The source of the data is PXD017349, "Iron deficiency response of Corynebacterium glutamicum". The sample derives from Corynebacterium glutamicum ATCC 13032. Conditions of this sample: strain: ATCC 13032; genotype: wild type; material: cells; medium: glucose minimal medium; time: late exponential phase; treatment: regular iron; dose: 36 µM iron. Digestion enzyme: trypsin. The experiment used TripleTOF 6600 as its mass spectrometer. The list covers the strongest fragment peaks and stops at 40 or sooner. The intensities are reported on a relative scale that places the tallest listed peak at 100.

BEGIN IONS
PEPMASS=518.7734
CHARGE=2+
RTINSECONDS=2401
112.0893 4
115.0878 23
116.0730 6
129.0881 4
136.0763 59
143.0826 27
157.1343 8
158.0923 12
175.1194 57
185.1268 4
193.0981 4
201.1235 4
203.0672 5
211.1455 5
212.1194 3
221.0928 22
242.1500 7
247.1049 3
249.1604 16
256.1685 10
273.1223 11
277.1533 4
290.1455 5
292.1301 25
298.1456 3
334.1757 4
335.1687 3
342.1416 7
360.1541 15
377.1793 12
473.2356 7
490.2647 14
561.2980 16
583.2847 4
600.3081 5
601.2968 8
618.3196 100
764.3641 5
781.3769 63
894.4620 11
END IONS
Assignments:
a2 115.0878
immonium Y 136.0763
b2 143.0826
internal-AL-CO 157.1343
y1-NH3 158.0923
y1 175.1194
internal-AL 185.1268
internal-YG-CO 193.0981
internal-LS 201.1235
internal-SD 203.0672
internal-YG 221.0928
internal-GAL 242.1500
internal-LY-CO 249.1604
b3 256.1685
y2-NH3 273.1223
internal-LY 277.1533
y2 290.1455
internal-YGA 292.1301
internal-LYG 334.1757
y3-NH3 360.1541
y3 377.1793
y4-NH3 473.2356
y4 490.2647
y5 561.2980
y6-H2O 600.3081
y6-NH3 601.2968
y6 618.3196
y7-NH3 764.3641
y7 781.3769
y8 894.4620
Candidate sequences: {"AALYGALSDR": "confident, 99%"}
Chemical formula: C45H73N13O15 | Intensity explained: 93% | Protein match: Large ribosomal subunit protein uL4 (rplD, Q8NT08) | Location: 110-119 | Taxon: Corynebacterium glutamicum | Observed mass: 1035.532 Da